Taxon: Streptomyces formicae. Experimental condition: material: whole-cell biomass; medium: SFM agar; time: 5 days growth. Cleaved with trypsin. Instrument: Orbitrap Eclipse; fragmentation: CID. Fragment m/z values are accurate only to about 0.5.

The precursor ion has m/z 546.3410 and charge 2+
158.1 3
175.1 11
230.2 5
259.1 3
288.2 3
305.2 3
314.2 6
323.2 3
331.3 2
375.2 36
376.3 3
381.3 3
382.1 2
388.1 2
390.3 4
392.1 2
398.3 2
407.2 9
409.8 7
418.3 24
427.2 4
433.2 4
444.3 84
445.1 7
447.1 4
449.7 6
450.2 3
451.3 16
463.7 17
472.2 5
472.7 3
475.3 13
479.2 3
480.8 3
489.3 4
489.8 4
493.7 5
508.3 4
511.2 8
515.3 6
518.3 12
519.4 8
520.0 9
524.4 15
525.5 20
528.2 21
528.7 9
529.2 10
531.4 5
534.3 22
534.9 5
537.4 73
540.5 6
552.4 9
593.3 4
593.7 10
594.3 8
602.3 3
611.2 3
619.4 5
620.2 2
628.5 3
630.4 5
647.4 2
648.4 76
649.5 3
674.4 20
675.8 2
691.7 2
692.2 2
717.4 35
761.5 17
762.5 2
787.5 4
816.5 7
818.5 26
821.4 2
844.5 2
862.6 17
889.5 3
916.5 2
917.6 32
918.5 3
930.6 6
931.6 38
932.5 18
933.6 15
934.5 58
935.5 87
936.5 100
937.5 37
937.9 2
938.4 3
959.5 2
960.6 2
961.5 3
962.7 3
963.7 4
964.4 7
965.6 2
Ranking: {"[TMTpro]-LIADVTR": 0.60}
Neutral mass: 1090.667 Da
Assigned peaks: {"y1": 175.1, "y3": 375.2, "y6": 674.4, "b1": 418.3, "b2": 531.4, "b4": 717.4, "b5": 816.5, "b6": 917.6, "y1-NH3": 158.1, "y2-NH3": 259.1, "a1": 390.3, "precursor-H2O²⁺": 537.4, "y3 iso1": 376.3, "b6 iso1": 918.5}